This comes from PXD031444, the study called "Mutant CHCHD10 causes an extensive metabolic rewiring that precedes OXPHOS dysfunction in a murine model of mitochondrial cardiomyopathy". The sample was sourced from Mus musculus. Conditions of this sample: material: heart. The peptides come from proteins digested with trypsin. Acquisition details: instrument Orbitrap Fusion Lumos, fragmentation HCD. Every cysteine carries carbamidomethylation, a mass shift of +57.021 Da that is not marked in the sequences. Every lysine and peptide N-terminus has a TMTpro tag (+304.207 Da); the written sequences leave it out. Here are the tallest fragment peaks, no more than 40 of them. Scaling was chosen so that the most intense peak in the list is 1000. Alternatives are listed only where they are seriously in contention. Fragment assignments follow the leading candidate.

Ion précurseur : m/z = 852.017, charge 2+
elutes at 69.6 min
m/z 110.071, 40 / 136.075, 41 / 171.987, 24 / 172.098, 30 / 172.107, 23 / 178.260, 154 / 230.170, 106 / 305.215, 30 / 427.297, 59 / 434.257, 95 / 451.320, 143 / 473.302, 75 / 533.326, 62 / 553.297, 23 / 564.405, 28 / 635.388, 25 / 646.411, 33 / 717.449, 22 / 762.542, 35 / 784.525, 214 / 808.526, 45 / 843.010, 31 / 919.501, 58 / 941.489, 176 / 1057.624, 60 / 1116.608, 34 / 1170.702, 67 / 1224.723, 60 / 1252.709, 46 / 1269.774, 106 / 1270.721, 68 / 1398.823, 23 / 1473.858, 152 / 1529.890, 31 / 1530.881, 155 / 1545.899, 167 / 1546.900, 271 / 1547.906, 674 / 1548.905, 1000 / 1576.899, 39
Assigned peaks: 941.49 (b6) | 451.32 (y1) | 1269.77 (y9) | 434.26 (b1) | 1170.70 (y8) | 533.33 (b2) | 1224.72 (a9) | 1057.62 (y7) | 1252.71 (b9) | 762.54 (y4) | 646.41 (b3) | 843.01 (parent-H2O++) | 305.22 (whole tag) | 635.39 (y9++) | 717.45 (b4)
Candidate peptides:
  EVLASDLVVK, carrying a sodium ion in place of a proton (+21.982 Da) at an undetermined site - 0.90